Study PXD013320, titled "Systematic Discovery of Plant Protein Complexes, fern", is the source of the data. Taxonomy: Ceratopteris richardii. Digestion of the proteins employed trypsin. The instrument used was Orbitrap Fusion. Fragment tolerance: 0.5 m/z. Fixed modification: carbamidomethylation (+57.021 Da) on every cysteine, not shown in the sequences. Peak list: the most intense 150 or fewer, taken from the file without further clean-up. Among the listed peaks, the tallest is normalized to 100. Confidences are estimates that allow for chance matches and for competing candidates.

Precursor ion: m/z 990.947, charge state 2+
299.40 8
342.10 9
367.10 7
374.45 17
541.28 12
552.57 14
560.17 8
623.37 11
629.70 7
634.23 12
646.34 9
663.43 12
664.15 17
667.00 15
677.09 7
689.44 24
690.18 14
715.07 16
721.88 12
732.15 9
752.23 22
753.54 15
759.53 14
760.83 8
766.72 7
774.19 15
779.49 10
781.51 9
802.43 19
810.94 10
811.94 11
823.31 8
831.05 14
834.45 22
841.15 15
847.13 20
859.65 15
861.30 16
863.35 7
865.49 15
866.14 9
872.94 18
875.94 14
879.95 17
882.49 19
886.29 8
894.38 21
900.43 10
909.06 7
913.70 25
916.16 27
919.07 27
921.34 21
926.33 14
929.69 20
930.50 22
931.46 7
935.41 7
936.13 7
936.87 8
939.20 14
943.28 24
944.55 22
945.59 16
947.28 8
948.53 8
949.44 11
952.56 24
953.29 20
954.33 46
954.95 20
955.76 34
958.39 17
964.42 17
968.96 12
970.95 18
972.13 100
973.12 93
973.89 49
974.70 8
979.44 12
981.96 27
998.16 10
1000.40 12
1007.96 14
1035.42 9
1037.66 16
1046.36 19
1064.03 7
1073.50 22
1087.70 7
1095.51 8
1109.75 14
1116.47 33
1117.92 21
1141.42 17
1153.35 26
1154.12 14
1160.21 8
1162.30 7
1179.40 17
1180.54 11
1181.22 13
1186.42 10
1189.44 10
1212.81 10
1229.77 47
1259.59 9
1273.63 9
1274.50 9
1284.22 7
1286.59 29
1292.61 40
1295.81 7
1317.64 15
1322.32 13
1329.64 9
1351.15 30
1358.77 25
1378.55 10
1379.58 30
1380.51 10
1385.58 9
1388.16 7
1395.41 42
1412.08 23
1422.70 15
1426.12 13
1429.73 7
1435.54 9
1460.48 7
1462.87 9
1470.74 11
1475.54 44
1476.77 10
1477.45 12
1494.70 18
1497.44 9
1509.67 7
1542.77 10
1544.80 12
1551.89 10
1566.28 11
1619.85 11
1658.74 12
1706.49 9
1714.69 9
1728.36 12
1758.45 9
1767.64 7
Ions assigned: 689.44 = y6 | 802.43 = y7 +I | 930.50 = y9 +GA | 1116.47 = y11 +EG | 1229.77 = y12 +L | 1358.77 = y13 +E | 1429.73 = y14 +A | 955.76 = y18^2 | 623.37 = b6 | 752.23 = b7 +E | 865.49 = b8 +L | 1292.61 = b13 | 1379.58 = b14 +S | 981.96 = precursor-H2O^2 | 931.46 = y9 iso1 | 1380.51 = b14 iso1
Interpretation: AFSDMAELEGGAISNPDEK (confidence 0.99)
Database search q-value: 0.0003; Measured neutral mass: 1979.879 Da; Residues whose order the peaks leave open: F2-M5, E9-G10, G11-A12, N15-K19